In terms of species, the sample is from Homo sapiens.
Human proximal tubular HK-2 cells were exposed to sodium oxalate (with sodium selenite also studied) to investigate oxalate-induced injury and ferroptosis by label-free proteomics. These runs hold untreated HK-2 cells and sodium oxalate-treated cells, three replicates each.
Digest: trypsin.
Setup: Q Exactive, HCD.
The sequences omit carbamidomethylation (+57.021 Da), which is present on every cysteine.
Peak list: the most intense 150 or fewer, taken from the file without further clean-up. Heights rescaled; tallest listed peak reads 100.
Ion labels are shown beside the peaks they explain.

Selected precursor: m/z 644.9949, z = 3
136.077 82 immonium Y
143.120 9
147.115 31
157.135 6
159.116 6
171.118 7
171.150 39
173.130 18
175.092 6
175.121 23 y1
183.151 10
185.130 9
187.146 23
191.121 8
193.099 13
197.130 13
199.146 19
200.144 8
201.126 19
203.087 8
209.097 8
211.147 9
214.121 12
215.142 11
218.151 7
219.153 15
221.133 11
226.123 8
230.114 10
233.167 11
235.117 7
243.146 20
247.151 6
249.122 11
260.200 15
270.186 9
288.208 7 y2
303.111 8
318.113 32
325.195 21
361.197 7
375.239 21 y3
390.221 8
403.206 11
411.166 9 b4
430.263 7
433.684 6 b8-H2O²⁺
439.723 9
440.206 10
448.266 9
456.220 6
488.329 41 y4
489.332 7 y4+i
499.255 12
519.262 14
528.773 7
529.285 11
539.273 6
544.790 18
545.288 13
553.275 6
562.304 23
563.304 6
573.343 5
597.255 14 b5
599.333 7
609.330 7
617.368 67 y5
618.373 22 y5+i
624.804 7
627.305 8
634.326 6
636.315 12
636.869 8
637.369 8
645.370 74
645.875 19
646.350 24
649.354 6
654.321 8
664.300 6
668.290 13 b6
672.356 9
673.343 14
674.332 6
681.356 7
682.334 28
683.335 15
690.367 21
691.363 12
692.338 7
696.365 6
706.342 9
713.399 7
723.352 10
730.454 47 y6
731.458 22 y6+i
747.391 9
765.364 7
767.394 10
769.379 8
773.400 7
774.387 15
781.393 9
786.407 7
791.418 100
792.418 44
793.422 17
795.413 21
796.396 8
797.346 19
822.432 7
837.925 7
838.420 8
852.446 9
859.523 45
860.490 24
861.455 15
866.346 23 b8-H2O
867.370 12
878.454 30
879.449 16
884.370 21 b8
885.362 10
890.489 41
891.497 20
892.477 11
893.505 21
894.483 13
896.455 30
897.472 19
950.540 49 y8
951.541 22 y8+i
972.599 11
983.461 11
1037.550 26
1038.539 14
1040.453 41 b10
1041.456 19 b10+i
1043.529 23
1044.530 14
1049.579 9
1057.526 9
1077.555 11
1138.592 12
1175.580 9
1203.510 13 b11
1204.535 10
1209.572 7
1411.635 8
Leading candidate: SGEHWAESVGYLEISLR (confidence 0.99)
Error: +13.0 ppm
Explained intensity: 24%
Backbone bonds with an ion: 12 of 16
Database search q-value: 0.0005
Protein match: Cartilage-associated protein (CRTAP, O75718)
Position in protein: 56-72
Neutral mass: 1931.963 Da
Cleavage: one end was not made by the enzyme